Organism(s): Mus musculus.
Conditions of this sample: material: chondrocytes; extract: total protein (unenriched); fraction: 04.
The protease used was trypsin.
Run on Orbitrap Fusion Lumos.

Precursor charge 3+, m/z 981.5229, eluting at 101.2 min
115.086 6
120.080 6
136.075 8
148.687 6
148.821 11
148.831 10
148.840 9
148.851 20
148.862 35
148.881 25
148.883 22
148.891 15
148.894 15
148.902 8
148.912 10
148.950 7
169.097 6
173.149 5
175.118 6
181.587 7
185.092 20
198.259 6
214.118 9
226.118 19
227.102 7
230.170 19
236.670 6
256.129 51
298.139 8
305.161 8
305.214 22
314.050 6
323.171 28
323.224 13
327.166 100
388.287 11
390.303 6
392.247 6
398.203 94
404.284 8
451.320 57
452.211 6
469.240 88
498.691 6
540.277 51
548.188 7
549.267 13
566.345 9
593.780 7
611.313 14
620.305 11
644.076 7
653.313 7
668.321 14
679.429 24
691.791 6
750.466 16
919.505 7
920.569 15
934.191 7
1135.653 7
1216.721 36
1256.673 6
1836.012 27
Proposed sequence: [+42.0106]-AAAAAAAAVGDPQPPQPEAPAQGLALDK[+304.2071]
Est. probability: 99%
Molecular formula: C123[13C]7H209N33[15N]2O42
Intensity explained: 65%
Cleavages seen: 14 of 27
Protein: E3 ubiquitin-protein ligase UBR3 (Ubr3, Q5U430)
Position in protein: 2-29
Protein's organism: Mus musculus
Matched peaks: {"451.320": "y1+", "566.345": "y2+", "679.429": "y3+", "750.466": "y4+", "920.569": "y6+", "1216.721": "y9+", "1836.012": "y15+", "185.092": "b2+", "256.129": "b3+", "327.166": "b4+", "398.203": "b5+", "469.240": "b6+", "540.277": "b7+", "611.313": "b8+", "169.097": "AP internal", "214.118": "AAA internal", "226.118": "PQ internal", "227.102": "PE internal", "298.139": "PEA internal", "323.171": "PQP internal", "452.211": "PQPE internal", "549.267": "PPQPE internal", "620.305": "PPQPEA internal", "305.214": "whole tag"}